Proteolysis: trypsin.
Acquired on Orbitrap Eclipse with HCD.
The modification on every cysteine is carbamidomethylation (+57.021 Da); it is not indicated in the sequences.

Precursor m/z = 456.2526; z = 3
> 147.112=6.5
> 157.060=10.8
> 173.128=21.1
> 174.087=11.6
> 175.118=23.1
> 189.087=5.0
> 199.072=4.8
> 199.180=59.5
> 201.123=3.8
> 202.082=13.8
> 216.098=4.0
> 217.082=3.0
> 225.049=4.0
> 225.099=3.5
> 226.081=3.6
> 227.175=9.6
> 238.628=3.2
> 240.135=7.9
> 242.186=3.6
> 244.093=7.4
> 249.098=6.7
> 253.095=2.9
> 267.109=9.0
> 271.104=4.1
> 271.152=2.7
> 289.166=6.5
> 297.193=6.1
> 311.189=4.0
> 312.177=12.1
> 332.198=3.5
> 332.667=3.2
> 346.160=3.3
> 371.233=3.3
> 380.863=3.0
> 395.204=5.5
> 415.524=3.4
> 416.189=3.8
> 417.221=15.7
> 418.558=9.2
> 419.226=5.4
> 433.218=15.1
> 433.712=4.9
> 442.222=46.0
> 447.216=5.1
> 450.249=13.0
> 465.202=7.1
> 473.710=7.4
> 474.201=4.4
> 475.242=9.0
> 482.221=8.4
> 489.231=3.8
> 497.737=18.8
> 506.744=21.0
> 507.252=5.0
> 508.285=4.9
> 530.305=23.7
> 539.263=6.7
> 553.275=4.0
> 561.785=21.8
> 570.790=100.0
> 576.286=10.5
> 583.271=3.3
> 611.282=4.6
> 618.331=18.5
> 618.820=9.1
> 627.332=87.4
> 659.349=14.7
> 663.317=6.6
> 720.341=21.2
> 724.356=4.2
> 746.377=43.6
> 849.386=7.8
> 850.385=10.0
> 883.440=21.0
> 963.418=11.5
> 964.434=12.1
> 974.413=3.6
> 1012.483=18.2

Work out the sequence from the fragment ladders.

The 3+ precursor at m/z 456.2526 corresponds to a neutral mass of 1365.736 Da.

Take water plus a proton (19.018) as the start and read the y series from the C-terminus:
y1 175.118: +156.100 = R
y2 289.166: +114.048 = N
y3 417.221: +128.055 = Q
y4 530.305: +113.084 = L/I
y5 659.349: +129.044 = E
y6 746.377: +87.028 = S
y7 883.440: +137.063 = H
y8 1012.483: +129.043 = E
From the last y ion to the intact peptide (MH+): 354.26 = an open gap

Sequence with mass gaps: (354.26 Da)EHSELQNR. Mass does not tell L from I, so L stands for either.

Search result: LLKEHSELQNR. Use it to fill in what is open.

354.26 = LLK (calculated 354.263)
Whole peptide: calculated 1365.736 Da, measured 1365.736.

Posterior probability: 0.99
Identified fragments: {"570.790": "y9^2", "627.332": "y10^2", "199.180": "a2", "442.222": "y7^2", "746.377": "y6", "530.305": "y4", "175.118": "y1", "561.785": "y9-18^2", "883.440": "y7", "506.744": "y8^2", "497.737": "y8-18^2", "618.331": "y10-18^2", "1012.483": "y8", "417.221": "y3", "433.218": "y7-18^2", "659.349": "y5", "450.249": "parent-18^3", "227.175": "b2", "418.558": "y10^3", "618.820": "y10-17^2", "267.109": "int. EH", "249.098": "int. EH-18", "289.166": "y2", "395.204": "int. KEH", "419.226": "b7^2", "189.087": "int. SE-28", "508.285": "int. LKEH", "433.712": "y7-17^2", "199.072": "int. SE-18", "311.189": "b5^2", "242.186": "int. LK", "225.099": "int. HS", "380.863": "y9^3", "217.082": "int. SE", "271.152": "y2-18"}
Looks chimeric with: NSSINEGSTYHR [z=3] - b2 202.082, y2 312.177, y3 475.242, y4 576.286, y5 663.317, y6 720.341, y7 849.386